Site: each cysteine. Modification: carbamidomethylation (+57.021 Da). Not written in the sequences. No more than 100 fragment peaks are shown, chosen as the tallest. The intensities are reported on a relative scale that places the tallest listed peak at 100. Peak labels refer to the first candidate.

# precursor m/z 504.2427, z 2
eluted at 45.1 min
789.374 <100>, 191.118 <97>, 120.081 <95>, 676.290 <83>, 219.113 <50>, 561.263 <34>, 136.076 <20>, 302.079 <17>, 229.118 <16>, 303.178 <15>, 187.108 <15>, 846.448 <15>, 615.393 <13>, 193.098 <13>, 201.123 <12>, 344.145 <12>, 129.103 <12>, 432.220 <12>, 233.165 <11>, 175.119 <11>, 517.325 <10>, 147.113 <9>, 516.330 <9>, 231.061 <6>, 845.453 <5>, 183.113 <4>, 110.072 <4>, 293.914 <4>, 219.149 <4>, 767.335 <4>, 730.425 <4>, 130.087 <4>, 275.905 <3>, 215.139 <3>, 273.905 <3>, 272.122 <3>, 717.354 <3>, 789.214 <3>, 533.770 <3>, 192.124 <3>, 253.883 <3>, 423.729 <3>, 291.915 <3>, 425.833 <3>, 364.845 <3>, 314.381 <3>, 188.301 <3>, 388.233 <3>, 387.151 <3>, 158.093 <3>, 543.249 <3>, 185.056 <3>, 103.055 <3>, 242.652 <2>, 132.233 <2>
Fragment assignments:
175.119: y1 +R
303.178: y2 +Q
432.220: y3 +E
561.263: y4 +E
676.290: y5 +D
789.374: y6 +L
219.113: b2 +AF
158.093: y1-NH3
543.249: y4-H2O
191.118: a2
201.123: int. LD-CO
229.118: int. LD
387.151: int. EEQ
120.081: immonium F
192.124: a2 isotope
Best hit: AFLDEEQR [high, 99%]
Formula: C43H66N12O16; Monoisotopic mass: 1006.4720 Da; Share of listed intensity explained: 68%; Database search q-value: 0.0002; Measured neutral mass: 1006.471 Da; Order not shown by the fragments: A1-F2

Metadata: The material is from Arabidopsis thaliana. Sample details: strain: Columbia-0; genotype: wild type. The digestion used trypsin. Run on Q Exactive HF, fragmented with HCD.